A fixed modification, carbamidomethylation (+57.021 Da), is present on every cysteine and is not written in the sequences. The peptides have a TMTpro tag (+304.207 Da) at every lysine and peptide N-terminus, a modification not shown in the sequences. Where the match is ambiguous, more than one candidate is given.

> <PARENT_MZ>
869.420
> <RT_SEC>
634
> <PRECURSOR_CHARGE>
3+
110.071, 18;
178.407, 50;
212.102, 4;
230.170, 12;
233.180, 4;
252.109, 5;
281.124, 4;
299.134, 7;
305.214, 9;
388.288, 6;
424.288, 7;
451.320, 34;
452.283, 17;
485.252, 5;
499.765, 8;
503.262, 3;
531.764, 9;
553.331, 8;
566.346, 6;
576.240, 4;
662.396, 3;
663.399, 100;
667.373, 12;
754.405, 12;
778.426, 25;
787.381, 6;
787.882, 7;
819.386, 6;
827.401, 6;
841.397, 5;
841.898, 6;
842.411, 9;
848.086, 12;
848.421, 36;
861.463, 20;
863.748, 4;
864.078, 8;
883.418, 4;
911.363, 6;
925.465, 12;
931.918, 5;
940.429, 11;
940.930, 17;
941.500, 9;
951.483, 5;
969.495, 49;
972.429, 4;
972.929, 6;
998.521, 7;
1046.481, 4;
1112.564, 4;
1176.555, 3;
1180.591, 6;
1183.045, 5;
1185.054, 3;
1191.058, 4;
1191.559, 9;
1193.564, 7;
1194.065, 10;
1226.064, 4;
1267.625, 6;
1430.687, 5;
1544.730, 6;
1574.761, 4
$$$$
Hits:
1. FTNSNTPNSYNHM(ox)DPDK (99%)
Cleavages seen: 14 of 16
Species: Homo sapiens
Observed mass: 2605.238 Da
Fragment assignments:
110.07 → H immonium
212.10 → internal PN
252.11 → internal NH
281.12 → internal PNS-H2O
299.13 → internal PNS
305.21 → cleaved tag
424.29 → a1+
451.32 → y1+
452.28 → b1+
499.77 → y6-CH4SO++
531.76 → y6++
553.33 → b2+
566.35 → y2+
576.24 → internal PNSYN
663.40 → y3+
667.37 → b3+
754.41 → b4+
778.43 → y4+
787.38 → y11-CH4SO++
787.88 → y11-CH4SO++ isotope
819.39 → y11++
841.40 → b12++
841.90 → b12++ isotope
848.09 → p-CH4SO+++
861.46 → y5-CH4SO+
863.75 → p-NH3+++
864.08 → p-NH3+++ isotope
925.47 → y5+
941.50 → a6+
951.48 → b6-H2O+
969.50 → b6+
972.43 → b14++
972.93 → b14++ isotope
998.52 → y6-CH4SO+
1112.56 → y7-CH4SO+
1176.56 → y7+
1180.59 → b8+
1267.63 → b9+
1430.69 → b10+
1544.73 → b11+

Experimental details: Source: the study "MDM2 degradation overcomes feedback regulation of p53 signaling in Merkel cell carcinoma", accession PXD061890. The sample under study is from Homo sapiens. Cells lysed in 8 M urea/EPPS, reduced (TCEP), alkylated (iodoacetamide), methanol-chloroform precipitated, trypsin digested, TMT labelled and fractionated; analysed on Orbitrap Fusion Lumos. Proteins were proteolysed with trypsin. Which instrument and fragmentation? Orbitrap Fusion Lumos and HCD.